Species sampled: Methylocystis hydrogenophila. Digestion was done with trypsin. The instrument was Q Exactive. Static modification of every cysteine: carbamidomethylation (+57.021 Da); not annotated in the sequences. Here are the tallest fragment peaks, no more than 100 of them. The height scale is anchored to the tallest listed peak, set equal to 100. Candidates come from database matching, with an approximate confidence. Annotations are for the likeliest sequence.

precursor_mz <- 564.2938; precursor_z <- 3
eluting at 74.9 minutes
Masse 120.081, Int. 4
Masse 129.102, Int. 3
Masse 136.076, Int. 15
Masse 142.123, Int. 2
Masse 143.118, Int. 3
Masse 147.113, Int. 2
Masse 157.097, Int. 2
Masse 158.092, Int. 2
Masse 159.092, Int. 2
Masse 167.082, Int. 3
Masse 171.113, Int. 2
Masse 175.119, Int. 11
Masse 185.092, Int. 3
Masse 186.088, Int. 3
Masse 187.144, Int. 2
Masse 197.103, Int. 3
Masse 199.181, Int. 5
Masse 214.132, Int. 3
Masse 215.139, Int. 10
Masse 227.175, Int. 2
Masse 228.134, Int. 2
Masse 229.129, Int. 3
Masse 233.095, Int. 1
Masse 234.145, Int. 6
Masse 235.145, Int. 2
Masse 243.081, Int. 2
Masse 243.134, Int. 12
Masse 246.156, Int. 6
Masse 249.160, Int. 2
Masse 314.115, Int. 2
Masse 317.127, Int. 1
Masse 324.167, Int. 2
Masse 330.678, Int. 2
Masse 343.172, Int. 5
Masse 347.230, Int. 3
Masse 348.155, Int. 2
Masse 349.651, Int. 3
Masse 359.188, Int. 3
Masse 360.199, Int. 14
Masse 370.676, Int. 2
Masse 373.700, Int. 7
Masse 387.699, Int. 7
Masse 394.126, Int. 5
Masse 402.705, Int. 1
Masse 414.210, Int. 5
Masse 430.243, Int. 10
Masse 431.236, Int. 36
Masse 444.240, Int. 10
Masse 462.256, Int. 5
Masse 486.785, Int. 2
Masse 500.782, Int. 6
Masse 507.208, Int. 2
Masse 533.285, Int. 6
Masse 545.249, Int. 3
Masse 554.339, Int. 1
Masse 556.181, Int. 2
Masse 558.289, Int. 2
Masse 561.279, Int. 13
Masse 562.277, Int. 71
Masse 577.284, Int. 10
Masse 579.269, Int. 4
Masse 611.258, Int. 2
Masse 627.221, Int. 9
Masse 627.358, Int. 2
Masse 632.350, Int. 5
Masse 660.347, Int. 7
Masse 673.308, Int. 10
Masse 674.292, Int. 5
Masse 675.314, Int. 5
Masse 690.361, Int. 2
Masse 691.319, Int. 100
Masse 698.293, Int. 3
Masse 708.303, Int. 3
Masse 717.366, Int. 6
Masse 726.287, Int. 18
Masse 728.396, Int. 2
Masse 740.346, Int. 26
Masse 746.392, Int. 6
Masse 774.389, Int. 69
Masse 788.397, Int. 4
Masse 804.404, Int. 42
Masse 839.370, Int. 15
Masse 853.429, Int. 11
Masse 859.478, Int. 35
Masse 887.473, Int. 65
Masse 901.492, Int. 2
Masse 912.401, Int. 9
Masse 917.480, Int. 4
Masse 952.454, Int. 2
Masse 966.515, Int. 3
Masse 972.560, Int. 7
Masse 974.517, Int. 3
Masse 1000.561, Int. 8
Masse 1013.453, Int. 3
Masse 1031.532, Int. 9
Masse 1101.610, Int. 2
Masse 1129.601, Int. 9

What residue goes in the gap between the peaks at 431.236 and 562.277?
The observed gap, 131.041, agrees with the residue mass of methionine (M), 131.040.

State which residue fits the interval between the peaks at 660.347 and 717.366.
Difference 57.019, in line with glycine (G) (residue mass 57.021).

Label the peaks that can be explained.
129.102 is internal-VG-CO, 136.076 is Imm-Y, 143.118 is internal-GL-CO, 157.097 is internal-VG, 158.092 is y1-NH3, 167.082 is internal-PS-H2O, 171.113 is internal-GL, 175.119 is y1, 185.092 is internal-PS, 186.088 is internal-AN, 197.103 is b2-NH3, 199.181 is internal-LL-CO, 214.132 is b2, 215.139 is internal-LE-CO, 227.175 is internal-LL, 228.134 is internal-GGL, 229.129 is y2-NH3, 243.134 is internal-LE, 246.156 is y2, 317.127 is internal-MAN, 330.678 is b6++, 343.172 is y3-NH3, 348.155 is internal-PSY, 359.188 is b7++, 360.199 is y3, 387.699 is b8++, 402.705 is y7++, 414.210 is y4-NH3, 431.236 is y4, 444.240 is b9++, 500.782 is b10++, 533.285 is a5, 545.249 is y5-NH3, 558.289 is parent-H2O+++, 561.279 is b5, 562.277 is y5, 632.350 is a6, 660.347 is b6, 673.308 is y6-H2O, 674.292 is y6-NH3, 691.319 is y6, 717.366 is b7, 746.392 is a8, 774.389 is b8, 804.404 is y7, 859.478 is a9, 887.473 is b9, 917.480 is y8, 972.560 is a10, 974.517 is y9, 1000.561 is b10, 1031.532 is y10, 1101.610 is a11, 1129.601 is b11

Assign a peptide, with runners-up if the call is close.
GRPSYVGGLLEMANAR
Chance of being right: 0.99